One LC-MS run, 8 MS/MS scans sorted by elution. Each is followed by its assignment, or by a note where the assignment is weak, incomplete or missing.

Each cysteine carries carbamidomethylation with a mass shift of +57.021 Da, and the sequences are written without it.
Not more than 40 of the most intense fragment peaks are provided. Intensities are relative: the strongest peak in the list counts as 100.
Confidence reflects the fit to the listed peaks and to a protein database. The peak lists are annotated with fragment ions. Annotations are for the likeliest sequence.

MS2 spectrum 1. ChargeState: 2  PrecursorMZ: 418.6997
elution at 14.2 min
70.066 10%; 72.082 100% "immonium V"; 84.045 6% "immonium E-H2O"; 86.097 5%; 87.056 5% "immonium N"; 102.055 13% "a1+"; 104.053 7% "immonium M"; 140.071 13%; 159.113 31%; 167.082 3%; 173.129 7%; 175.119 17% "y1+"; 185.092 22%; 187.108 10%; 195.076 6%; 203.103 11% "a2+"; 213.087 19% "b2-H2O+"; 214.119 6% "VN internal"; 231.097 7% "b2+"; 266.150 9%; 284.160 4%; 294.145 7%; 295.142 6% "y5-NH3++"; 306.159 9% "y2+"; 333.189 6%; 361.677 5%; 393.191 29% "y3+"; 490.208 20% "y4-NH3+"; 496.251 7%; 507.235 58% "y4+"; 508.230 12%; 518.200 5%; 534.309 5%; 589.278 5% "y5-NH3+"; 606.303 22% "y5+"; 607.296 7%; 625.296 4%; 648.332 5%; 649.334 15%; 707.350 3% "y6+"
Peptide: ETVNSMR
Confidence in the match: 0.98

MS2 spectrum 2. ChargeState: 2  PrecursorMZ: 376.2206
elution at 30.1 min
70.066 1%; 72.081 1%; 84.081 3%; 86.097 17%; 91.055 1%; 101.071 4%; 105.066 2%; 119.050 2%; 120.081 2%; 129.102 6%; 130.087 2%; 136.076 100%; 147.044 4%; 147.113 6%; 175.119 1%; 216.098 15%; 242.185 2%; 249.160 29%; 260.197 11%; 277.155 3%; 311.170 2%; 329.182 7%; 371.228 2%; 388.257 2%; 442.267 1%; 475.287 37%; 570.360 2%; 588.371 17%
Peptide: not identified

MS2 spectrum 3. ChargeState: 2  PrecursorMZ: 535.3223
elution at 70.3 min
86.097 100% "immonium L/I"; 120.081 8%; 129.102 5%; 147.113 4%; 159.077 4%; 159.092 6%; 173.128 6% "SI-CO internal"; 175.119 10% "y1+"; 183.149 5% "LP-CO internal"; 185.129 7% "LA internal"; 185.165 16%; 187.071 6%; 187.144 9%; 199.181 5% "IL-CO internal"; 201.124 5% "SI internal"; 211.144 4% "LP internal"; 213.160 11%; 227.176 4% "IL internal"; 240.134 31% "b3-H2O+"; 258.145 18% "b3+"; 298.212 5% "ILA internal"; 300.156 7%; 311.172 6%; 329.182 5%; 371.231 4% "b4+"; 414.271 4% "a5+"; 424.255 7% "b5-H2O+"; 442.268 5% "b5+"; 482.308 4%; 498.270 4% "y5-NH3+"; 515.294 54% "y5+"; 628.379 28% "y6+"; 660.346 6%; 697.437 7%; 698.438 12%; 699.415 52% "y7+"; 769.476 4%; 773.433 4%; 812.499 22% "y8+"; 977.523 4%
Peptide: GSILALPSGVR
Confidence in the match: 0.95

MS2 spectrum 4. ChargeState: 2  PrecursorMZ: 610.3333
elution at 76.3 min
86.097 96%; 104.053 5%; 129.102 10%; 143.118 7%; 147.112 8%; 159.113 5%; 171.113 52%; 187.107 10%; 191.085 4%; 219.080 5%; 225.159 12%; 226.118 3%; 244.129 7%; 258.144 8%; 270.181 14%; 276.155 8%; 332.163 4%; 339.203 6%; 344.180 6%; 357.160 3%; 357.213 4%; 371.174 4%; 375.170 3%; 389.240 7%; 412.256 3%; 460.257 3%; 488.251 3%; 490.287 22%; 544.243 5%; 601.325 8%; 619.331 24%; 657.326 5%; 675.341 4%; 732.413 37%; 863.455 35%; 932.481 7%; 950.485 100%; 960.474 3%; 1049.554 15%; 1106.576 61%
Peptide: no peptide assigned

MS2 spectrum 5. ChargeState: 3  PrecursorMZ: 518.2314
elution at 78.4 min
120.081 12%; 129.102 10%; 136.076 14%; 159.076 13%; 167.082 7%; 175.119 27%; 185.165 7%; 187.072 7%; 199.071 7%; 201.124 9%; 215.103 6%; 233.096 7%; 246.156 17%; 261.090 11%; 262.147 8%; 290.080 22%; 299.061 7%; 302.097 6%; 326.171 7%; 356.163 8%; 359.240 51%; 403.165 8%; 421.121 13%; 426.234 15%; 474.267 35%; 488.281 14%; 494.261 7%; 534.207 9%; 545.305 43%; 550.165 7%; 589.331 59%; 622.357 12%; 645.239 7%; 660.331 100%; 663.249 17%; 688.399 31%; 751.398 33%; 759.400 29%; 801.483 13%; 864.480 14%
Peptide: no peptide assigned

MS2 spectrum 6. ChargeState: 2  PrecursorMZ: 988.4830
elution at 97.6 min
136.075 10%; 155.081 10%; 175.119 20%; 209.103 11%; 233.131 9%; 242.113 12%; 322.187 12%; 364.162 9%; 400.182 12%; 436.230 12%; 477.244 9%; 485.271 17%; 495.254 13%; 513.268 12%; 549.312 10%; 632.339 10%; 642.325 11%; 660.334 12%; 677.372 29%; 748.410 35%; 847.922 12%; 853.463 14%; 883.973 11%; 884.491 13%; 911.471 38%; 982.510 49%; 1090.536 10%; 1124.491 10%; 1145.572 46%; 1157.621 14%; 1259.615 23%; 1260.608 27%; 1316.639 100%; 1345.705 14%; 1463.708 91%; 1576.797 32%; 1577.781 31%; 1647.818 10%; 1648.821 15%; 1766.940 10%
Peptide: not identified

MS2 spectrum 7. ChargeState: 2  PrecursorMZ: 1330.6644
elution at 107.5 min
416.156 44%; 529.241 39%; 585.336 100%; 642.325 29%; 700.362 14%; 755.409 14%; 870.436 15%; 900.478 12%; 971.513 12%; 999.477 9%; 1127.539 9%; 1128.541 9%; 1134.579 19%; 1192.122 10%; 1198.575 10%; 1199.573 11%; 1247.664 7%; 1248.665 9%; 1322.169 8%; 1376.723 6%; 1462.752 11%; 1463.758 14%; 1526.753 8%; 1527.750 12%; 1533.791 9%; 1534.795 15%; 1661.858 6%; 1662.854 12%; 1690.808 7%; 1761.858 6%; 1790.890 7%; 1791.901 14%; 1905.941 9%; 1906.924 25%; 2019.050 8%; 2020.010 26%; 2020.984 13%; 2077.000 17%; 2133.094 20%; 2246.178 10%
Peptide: unidentified

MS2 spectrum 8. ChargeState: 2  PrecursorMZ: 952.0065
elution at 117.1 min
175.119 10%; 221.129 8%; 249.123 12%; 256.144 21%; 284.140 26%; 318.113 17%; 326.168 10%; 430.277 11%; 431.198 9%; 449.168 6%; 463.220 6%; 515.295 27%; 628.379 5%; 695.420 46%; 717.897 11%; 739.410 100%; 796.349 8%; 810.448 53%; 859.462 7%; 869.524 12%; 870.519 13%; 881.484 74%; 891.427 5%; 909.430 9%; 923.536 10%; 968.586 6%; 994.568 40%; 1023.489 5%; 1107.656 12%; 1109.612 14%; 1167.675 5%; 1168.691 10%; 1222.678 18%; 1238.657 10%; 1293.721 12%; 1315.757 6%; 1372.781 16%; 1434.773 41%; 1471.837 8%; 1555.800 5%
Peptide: no reliable match

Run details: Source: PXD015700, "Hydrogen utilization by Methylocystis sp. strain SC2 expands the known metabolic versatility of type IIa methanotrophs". The sample is from Methylocystis hydrogenophila. Experimental condition: strain: SC2; material: cells. Proteolytic enzyme: trypsin. Which instrument? Q Exactive.